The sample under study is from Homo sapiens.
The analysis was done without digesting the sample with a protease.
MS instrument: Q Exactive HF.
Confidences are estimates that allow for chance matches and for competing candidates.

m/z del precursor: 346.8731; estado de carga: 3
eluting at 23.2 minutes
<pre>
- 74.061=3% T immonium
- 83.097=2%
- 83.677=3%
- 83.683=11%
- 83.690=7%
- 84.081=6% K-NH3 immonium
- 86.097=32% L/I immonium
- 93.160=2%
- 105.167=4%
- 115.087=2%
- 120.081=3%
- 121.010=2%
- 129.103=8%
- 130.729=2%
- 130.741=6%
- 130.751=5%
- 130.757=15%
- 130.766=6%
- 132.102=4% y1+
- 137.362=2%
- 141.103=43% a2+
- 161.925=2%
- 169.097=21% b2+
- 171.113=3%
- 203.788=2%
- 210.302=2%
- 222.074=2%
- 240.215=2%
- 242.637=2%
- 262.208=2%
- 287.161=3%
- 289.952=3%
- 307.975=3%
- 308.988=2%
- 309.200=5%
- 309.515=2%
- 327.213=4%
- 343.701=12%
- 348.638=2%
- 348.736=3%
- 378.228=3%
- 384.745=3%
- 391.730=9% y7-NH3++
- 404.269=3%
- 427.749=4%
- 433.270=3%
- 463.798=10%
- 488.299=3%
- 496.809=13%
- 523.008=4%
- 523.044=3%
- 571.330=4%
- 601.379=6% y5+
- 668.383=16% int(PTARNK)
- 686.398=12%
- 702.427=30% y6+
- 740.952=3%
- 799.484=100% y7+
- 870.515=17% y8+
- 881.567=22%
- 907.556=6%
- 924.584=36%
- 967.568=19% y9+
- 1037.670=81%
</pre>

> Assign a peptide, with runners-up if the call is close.
1. APAPTARNKL, 99%

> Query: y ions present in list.
y1, y5, y6, y7, y8 and y9.

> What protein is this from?
Myeloid cell nuclear differentiation antigen (MNDA, P41218), residues 113 to 122.

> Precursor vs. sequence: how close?
Using the theoretical m/z of 346.8733, one obtains an error of -0.7 ppm.